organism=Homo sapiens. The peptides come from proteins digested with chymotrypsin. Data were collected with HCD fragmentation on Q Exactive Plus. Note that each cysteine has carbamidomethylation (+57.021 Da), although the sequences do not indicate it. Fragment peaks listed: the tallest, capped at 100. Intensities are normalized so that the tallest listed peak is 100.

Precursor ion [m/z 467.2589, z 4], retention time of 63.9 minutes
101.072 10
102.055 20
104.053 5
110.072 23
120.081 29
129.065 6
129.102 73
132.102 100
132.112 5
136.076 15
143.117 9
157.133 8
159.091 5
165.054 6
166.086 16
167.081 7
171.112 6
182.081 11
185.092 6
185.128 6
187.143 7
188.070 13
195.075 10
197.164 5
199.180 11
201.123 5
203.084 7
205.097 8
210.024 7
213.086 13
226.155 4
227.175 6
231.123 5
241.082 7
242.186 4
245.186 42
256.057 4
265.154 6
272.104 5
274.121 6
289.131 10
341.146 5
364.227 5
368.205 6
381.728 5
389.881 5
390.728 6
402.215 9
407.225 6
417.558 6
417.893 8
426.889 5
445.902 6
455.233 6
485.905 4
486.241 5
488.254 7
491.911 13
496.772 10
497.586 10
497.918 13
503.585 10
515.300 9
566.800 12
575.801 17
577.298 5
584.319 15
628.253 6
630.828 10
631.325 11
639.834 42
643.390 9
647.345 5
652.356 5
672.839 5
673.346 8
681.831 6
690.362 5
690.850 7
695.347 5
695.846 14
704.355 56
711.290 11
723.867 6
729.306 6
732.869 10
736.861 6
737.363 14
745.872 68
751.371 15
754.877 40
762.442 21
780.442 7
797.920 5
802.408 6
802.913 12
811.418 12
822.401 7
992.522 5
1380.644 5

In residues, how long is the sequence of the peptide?
Length: 16 residues.

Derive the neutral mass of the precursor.
1865.006 Da = 4 × (m/z − 1.00728).

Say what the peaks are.
y(1) at 132.102, y(2) at 245.186, b(2) at 289.131, b(3) at 402.215, b(4) at 515.300, b(5) at 643.390, b(6) at 780.442, b(6)²⁺ at 390.728, b(8) at 992.522, b(8)²⁺ at 496.772, b(10)²⁺ at 575.801, b(11)²⁺ at 639.834, b(11)³⁺ at 426.889, b(12)²⁺ at 704.355, b(13)²⁺ at 754.877, b(13)³⁺ at 503.585, b(14)²⁺ at 811.418, y(2)-H2O at 227.175, b(2)-NH3 at 272.104, b(6)-H2O at 762.442, b(6)-H2O²⁺ at 381.728, b(8)-NH3²⁺ at 488.254, b(10)-H2O²⁺ at 566.800, b(11)-H2O²⁺ at 630.828, b(11)-NH3²⁺ at 631.325, b(12)-H2O²⁺ at 695.347, b(12)-NH3²⁺ at 695.846, b(13)-H2O²⁺ at 745.872, b(14)-H2O²⁺ at 802.408, b(14)-NH3²⁺ at 802.913, internal-PN(deam)-CO at 185.092, internal-PN(deam) at 213.086, internal-IK at 242.186, internal-CI at 274.121, internal-PN(deam)GTQE at 628.253, imm Q at 101.072, imm E at 102.055, imm H at 110.072

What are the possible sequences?
KCIIKHPN(deam)GTQETILL (strong)

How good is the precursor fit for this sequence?
Compared with the calculated m/z (467.2593), the error amounts to -0.8 ppm.